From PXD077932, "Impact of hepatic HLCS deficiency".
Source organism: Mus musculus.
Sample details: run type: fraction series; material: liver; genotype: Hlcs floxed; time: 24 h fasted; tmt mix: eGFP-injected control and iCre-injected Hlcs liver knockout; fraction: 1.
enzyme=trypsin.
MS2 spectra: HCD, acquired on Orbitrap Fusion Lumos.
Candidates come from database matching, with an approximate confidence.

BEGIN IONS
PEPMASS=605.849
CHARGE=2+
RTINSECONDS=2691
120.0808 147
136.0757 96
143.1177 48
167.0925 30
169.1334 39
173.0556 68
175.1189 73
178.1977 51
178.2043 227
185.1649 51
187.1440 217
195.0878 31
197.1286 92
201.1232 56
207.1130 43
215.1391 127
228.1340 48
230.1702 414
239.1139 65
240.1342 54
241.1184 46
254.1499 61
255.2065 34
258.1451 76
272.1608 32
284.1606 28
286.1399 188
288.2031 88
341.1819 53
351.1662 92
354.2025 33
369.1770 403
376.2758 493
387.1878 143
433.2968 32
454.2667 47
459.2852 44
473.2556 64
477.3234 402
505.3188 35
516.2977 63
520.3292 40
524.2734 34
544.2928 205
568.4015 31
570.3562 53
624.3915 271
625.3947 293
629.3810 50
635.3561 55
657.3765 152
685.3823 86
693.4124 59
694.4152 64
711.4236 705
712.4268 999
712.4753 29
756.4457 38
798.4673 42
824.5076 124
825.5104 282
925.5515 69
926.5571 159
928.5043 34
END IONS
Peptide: DGLTISFTK[TMT6plex]
Confidence in the match: confident
PTMs: a TMT 6/10/11-plex tag on K9
Molecular formula: C52[13C]4H92N11[15N]O17
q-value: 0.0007
Peak identities: 376.2758 -> y(1); 477.3234 -> y(2); 624.3915 -> y(3); 711.4236 -> y(4); 824.5076 -> y(5); 925.5515 -> y(6); 173.0556 -> b(2); 286.1399 -> b(3); 387.1878 -> b(4); 693.4124 -> y(4)-H2O; 369.1770 -> b(4)-H2O; 258.1451 -> a(3); 254.1499 -> int. GLT-H2O; 272.1608 -> int. GLT; 120.0808 -> imm. F; 230.1702 -> whole tag